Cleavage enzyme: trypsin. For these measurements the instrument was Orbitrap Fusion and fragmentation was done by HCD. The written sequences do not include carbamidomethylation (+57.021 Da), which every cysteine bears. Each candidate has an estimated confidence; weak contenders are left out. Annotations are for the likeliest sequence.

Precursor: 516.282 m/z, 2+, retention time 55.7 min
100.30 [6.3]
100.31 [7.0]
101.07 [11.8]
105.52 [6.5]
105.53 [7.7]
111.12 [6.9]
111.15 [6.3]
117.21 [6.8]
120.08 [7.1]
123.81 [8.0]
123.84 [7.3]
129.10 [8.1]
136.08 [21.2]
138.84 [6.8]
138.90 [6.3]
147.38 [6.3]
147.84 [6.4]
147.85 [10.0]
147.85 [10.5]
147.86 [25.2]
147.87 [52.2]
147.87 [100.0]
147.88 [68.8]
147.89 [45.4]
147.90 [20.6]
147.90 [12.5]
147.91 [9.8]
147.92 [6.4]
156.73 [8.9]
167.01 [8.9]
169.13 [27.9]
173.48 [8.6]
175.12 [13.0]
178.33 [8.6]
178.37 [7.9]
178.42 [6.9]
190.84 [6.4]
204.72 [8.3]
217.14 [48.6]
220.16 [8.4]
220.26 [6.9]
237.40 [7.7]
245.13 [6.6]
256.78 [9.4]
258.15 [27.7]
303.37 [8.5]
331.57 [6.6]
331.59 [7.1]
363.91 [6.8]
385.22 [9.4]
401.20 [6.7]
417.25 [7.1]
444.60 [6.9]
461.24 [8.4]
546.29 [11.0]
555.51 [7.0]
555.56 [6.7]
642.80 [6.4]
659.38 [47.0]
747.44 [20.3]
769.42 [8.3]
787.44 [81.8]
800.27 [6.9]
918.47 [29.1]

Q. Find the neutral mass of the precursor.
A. 1030.549 Da, which is the difference m/z − 1.00728 multiplied by 2.

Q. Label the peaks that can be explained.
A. 175.12 is y1 | 417.25 is y3 | 546.29 is y4 | 659.38 is y5 | 787.44 is y6 | 918.47 is y7 | 245.13 is b2 | 769.42 is y6-H2O | 385.22 is y6-H2O²⁺ | 217.14 is a2 | 101.07 is immonium Q

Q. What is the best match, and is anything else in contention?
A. IMQLEIER (very strong, 99%)